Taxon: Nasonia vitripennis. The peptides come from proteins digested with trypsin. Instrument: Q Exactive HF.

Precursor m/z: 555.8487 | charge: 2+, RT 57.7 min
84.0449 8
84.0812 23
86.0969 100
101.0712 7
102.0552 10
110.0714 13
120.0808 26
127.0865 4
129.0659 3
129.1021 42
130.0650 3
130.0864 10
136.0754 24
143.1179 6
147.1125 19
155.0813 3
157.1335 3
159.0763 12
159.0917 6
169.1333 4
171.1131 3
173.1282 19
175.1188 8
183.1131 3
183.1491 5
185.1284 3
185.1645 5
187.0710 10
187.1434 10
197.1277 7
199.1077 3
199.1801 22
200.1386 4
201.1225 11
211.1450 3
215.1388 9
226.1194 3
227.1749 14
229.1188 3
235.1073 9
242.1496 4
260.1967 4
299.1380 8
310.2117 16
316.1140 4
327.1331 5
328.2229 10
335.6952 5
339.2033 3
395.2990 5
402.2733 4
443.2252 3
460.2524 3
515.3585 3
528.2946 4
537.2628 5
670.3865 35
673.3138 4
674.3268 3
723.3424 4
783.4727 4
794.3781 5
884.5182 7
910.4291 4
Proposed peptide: LLTIPIQNAK
Match probability: 0.99
Modifications: none; Elemental formula: C51H91N13O14; Calculated mass: 1109.6808 Da; Mass error: +1.8 ppm; Matched intensity: 61%; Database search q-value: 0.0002; Order not shown by the fragments: P5-I6, Q7-A9
Interpreted peaks:
84.0449 8 immonium Q-17
84.0812 23 immonium K-17
86.0969 100 immonium L/I
101.0712 7 immonium Q
102.0552 10 n/a
110.0714 13 n/a
120.0808 26 n/a
127.0865 4 n/a
129.0659 3 n/a
129.1021 42 y1-18
130.0650 3 n/a
130.0864 10 y1-17
136.0754 24 n/a
143.1179 6 n/a
147.1125 19 y1
155.0813 3 n/a
157.1335 3 n/a
159.0763 12 n/a
159.0917 6 n/a
169.1333 4 n/a
171.1131 3 n/a
173.1282 19 n/a
175.1188 8 n/a
183.1131 3 n/a
183.1491 5 IP-28 internal
185.1284 3 n/a
185.1645 5 n/a
187.0710 10 n/a
187.1434 10 LT-28 internal
197.1277 7 LT-18 internal
199.1077 3 n/a
199.1801 22 a2
200.1386 4 y2-18
201.1225 11 y2-17
211.1450 3 IP internal
215.1388 9 LT internal
226.1194 3 n/a
227.1749 14 b2
229.1188 3 n/a
235.1073 9 n/a
242.1496 4 IQ internal
260.1967 4 n/a
299.1380 8 n/a
310.2117 16 b3-18
316.1140 4 n/a
327.1331 5 n/a
328.2229 10 b3
335.6952 5 y6^2
339.2033 3 PIQ internal
395.2990 5 n/a
402.2733 4 n/a
443.2252 3 y4-17
460.2524 3 y4
515.3585 3 n/a
528.2946 4 n/a
537.2628 5 n/a
670.3865 35 y6
673.3138 4 n/a
674.3268 3 n/a
723.3424 4 n/a
783.4727 4 y7
794.3781 5 n/a
884.5182 7 y8
910.4291 4 n/a